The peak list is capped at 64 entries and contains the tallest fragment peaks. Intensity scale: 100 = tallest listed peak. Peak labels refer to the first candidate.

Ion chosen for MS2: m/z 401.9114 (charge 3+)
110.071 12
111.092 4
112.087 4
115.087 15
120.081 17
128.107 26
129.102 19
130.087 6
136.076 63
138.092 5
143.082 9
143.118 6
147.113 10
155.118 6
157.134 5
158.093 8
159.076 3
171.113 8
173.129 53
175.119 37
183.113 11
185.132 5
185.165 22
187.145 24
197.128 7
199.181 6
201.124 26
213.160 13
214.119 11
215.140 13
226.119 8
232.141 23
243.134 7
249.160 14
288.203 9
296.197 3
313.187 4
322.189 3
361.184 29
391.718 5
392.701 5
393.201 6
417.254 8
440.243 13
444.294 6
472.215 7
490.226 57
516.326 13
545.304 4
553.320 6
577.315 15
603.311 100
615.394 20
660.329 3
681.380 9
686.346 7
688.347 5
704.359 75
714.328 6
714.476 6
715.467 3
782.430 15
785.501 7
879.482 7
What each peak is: y1 +R 175.119 | y3 +NK 417.254 | y4 +V 516.326 | y5 +V 615.394 | y7 +AV 785.501 | y1-17 158.093 | a2 249.160 | imm(R-17) 112.087 | imm(Y) 136.076
First choice: YLAAAVVVNKR
Match confidence: very high, 99%
Also possible: none
PTMs: none; Formula: C55H94N16O14; Monoisotopic mass: 1202.7135 Da; Precursor mass error: -1.0 ppm; Backbone bonds with an ion: 5 of 10; Precursor neutral mass: 1202.712 Da

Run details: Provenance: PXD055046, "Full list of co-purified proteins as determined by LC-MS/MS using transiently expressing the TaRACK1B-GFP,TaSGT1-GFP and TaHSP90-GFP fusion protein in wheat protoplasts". The sample analysed here came from Triticum aestivum. Experimental condition: material: protoplasts; genotype: transient expression of TaSGT1-GFP; treatment: bait TaSGT1-GFP; time: 16 h after transfection; extract: immunoprecipitation eluate. Proteolysis: trypsin. Fragmented using HCD.